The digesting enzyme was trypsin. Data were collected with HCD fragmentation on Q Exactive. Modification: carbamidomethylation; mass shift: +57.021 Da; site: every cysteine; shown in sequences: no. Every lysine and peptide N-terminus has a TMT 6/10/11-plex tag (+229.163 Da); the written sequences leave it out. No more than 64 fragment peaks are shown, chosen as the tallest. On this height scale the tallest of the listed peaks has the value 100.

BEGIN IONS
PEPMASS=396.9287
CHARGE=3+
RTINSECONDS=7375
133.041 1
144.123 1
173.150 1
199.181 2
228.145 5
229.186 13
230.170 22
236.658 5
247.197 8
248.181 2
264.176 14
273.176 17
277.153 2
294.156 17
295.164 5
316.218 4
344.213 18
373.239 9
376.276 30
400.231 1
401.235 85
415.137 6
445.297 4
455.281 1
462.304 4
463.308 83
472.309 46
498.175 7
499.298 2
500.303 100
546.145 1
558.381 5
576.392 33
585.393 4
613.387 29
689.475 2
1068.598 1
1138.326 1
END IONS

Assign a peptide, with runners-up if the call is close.
NGVILSK
How sure: 99%

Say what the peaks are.
m/z 230.170: tag ion
m/z 316.218: a1
m/z 344.213: b1
m/z 373.239: a2
m/z 376.276: y1
m/z 401.235: b2
m/z 445.297: y2-H2O
m/z 463.308: y2
m/z 472.309: a3
m/z 500.303: b3
m/z 558.381: y3-H2O
m/z 576.392: y3
m/z 585.393: a4
m/z 613.387: b4
m/z 689.475: y4

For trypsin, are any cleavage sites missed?
Zero.